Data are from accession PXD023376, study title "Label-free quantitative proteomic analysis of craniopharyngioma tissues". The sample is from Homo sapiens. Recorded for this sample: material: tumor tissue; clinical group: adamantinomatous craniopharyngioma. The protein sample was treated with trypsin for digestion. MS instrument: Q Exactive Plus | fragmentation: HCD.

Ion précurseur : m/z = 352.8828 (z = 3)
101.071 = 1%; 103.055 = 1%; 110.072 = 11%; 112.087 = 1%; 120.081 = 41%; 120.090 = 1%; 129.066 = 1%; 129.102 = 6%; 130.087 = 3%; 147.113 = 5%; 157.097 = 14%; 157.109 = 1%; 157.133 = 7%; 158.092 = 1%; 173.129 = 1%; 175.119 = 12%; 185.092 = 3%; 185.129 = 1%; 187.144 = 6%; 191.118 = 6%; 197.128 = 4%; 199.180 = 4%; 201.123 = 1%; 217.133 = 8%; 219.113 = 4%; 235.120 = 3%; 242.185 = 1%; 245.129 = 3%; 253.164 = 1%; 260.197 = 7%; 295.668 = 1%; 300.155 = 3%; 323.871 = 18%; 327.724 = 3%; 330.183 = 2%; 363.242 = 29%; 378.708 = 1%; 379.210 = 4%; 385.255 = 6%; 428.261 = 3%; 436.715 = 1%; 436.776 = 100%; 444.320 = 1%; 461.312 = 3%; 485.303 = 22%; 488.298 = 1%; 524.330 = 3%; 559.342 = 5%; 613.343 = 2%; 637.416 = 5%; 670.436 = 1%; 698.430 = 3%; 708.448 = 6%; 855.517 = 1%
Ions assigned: 175.12 y1 +R, 385.26 y3 +PL, 327.72 y5++ +LR, 363.24 y6++ +A, 436.78 y7++ +F, 485.30 y8++ +P, 323.87 y8+++, 185.09 b2 +SP, 157.11 y1-H2O, 158.09 y1-NH3, 524.33 y4-NH3, 637.42 y5-NH3, 708.45 y6-NH3, 855.52 y7-NH3, 428.26 y7-NH3++, 157.10 a2, 157.13 internal-AL-CO, 185.13 internal-AL, 191.12 internal-FA-CO, 217.13 internal-PF-CO, 219.11 internal-FA, 245.13 internal-PF, 488.30 internal-FALR, 112.09 immonium R-NH3, 120.08 immonium F
Candidates:
1. SPFALRPLR (confidence 99%)
Modified residues: none; Formula: C49H81N15O11; Precursor mass error: +2.4 ppm; Intensity explained: 78%; Cleavages seen: 6 of 8; Order taken from the database: L5-R6, P7-L8